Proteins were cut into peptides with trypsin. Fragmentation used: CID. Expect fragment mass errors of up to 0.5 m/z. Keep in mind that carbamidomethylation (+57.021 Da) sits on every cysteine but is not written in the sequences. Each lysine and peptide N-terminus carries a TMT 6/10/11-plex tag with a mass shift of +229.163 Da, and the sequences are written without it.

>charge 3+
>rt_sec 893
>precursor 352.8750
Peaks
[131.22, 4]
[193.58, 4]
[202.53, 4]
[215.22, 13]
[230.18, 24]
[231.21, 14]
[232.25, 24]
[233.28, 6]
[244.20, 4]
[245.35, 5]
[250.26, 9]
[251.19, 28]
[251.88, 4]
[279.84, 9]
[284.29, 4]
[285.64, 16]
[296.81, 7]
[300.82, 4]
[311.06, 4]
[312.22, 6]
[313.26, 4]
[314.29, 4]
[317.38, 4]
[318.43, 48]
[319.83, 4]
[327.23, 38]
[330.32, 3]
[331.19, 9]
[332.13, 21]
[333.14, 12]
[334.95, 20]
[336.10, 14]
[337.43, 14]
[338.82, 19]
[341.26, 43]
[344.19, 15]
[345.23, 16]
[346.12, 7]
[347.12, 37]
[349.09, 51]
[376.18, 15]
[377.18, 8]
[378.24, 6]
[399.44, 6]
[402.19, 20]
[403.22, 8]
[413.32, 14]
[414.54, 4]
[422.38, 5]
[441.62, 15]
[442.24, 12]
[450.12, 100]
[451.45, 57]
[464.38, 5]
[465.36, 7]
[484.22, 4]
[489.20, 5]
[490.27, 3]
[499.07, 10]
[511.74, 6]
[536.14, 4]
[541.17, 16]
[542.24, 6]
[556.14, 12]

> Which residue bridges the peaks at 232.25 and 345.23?
Observed 112.98, residue mass 113.08, matched to leucine or isoleucine (L/I).

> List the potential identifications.
  RDGPGLGR [99%]

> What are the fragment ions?
232.25 y2+ | 250.26 y5++ | 251.19 b2++ | 279.84 b3++ | 327.23 y3-H2O+ | 345.23 y3+ | 347.12 parent-H2O+++ | 402.19 y4+ | 403.22 y4+ isotope | 413.32 b6++ | 441.62 b7++ | 556.14 y6+

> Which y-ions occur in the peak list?
y2, y3, y4, y5 and y6.